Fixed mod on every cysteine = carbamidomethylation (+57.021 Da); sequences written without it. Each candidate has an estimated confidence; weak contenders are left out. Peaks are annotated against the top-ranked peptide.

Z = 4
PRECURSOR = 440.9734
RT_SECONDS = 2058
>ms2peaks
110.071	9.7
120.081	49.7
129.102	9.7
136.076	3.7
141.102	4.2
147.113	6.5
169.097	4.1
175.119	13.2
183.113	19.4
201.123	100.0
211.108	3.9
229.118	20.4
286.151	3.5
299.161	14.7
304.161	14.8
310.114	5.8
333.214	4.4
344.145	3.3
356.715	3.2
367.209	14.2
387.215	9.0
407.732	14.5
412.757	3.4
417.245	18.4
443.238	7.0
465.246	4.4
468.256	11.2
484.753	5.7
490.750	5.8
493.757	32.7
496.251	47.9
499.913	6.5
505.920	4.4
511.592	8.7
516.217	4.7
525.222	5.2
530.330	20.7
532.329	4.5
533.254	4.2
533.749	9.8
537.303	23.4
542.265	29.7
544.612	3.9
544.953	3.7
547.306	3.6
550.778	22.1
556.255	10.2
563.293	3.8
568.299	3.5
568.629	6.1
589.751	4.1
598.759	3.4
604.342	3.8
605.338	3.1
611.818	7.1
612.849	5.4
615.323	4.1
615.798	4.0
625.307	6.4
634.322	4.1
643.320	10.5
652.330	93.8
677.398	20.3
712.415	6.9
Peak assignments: 201.12 = a2, 120.08 = Imm-F, 496.25 = b4-H2O, 493.76 = y8^2+, 542.27 = y9-NH3^2+, 550.78 = y9^2+, 530.33 = y4, 229.12 = b2, 677.40 = y5, 417.25 = y3, 304.16 = y2, 407.73 = y6^2+, 367.21 = b3-H2O, 175.12 = y1, 643.32 = b5-H2O, 110.07 = Imm-H, 511.59 = y12^3+, 310.11 = internal-GDH, 484.75 = y8-H2O^2+, 465.25 = y7^2+, 615.80 = y10-NH3^2+, 211.11 = b2-H2O, 544.61 = y13^3+, 286.15 = y2-H2O
Best match: EVREFNGDHFLLER
Confidence: 0.99
Alternative assignments: none
Calculated mass: 1759.8642 Da | Matched intensity: 58% | Cleavages seen: 11 of 13 | Precursor neutral mass: 1759.864 Da

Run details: The experiment used HCD for fragmentation. Source: synthetic peptides.